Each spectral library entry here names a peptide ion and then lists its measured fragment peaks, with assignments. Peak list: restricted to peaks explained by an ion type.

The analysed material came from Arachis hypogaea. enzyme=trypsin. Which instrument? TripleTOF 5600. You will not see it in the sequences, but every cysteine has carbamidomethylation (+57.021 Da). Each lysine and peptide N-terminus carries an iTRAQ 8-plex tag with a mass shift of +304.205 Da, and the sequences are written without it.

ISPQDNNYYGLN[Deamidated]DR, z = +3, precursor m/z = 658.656
[136.077:651] "Y immonium"
[175.121:909] "y1"
[290.150:985] "y2"
[418.296:854] "b1"
[505.332:1000] "b2"
[575.285:722] "y5"
[738.351:630] "y6"
[845.479:364] "b5"
[959.506:330] "b6"
Confidence in the match: almost certain, 98%